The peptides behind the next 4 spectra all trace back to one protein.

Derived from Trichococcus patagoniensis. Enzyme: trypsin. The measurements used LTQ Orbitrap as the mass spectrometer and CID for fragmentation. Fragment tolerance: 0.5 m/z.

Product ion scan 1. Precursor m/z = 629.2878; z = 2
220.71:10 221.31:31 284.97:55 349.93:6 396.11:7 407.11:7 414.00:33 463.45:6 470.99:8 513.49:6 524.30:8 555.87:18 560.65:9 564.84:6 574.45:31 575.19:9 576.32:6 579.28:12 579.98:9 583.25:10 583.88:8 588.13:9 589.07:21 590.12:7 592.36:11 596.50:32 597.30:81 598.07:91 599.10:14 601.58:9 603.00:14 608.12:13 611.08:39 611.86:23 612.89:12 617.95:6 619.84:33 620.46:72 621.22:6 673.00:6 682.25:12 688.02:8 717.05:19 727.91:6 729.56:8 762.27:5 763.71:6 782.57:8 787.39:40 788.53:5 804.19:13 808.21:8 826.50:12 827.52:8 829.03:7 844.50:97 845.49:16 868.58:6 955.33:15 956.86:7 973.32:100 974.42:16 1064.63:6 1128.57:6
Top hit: M[Oxidation]HEGPNGSGLSR
Confidence: near certain
Other candidates: none
Peak identities:
* 284.97 = b2
* 396.11 = b3-H2O
* 414.00 = b3
* 470.99 = b4
* 555.87 = y11^2+
* 620.46 = precursor-H2O^2+
* 682.25 = b6
* 787.39 = y8
* 788.53 = y8 M+1
* 808.21 = b8-H2O
* 844.50 = y9
* 845.49 = y9 M+1
* 955.33 = y10-H2O
* 973.32 = y10
* 974.42 = y10 M+1

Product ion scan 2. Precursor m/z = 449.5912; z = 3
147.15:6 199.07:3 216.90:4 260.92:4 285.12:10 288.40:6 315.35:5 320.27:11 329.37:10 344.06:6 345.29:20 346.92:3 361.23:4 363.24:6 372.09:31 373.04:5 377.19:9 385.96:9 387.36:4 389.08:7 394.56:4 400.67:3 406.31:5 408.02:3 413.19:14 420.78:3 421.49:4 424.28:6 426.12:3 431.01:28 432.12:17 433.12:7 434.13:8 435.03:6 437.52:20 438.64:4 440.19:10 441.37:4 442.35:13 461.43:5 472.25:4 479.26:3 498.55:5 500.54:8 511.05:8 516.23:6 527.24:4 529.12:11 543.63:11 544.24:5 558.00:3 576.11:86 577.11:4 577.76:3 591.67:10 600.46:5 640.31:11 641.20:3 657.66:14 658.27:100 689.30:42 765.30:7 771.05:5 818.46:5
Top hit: KSILSEIDNSLK
Confidence: near certain
Other candidates: none
Peak identities:
* 147.15 = y1
* 345.29 = y6^2+
* 377.19 = b7-H2O^2+
* 385.96 = b7^2+
* 442.35 = b4
* 500.54 = b9^2+ or y9-H2O^2+
* 529.12 = b5
* 544.24 = b10^2+
* 576.11 = y5
* 577.11 = y5 M+1
* 591.67 = b11-H2O^2+
* 640.31 = b6-H2O
* 641.20 = b6-H2O M+1
* 658.27 = b6
* 689.30 = y6
* 818.46 = y7

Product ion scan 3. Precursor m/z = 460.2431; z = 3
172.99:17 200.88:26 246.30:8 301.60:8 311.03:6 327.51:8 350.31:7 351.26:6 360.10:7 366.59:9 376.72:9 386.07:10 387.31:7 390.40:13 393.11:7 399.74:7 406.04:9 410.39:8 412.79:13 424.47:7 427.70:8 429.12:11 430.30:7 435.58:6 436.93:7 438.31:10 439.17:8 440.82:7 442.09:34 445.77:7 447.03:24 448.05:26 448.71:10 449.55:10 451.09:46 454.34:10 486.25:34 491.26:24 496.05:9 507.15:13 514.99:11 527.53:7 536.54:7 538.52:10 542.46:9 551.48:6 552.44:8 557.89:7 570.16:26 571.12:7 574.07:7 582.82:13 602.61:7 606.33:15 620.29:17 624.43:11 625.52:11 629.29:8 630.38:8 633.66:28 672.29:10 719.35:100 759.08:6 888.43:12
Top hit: LTRDWSETSKR
Confidence: near certain
Other candidates: none
Peak identities:
* 246.30 = y4^2+
* 454.34 = precursor-H2O^3+
* 486.25 = b4
* 491.26 = y4
* 582.82 = y9^2+
* 620.29 = y5
* 624.43 = y10-H2O^2+
* 672.29 = b5
* 888.43 = b7

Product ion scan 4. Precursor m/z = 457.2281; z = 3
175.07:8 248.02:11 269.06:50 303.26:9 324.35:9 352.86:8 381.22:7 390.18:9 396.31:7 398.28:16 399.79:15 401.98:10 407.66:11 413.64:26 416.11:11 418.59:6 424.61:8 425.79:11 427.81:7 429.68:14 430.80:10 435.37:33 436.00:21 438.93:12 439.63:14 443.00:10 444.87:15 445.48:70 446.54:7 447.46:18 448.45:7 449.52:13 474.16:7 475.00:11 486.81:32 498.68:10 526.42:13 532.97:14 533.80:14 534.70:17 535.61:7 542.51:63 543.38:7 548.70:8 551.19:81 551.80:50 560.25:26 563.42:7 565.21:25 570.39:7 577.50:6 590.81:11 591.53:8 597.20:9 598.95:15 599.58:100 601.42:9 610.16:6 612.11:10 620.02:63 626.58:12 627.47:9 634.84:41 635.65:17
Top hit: MHEGPNGSGLSRK
Confidence: near certain
Other candidates: none
Peak identities:
* 269.06 = b2
* 303.26 = y2
* 324.35 = y6^2+
* 352.86 = y7^2+
* 390.18 = y3
* 486.81 = y10^2+
* 551.19 = y11^2+
* 560.25 = y5
* 620.02 = y12^2+

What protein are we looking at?
Aryl-alcohol dehydrogenase-like predicted oxidoreductase (C8U37_1158, A0A2T5IGK0).

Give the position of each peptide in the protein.
MHEGPNGSGLSR (93-104), MHEGPNGSGLSRK (93-105), KSILSEIDNSLK (105-116), LTRDWSETSKR (221-231).

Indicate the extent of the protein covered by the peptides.
Coverage 11% (35/326 residues).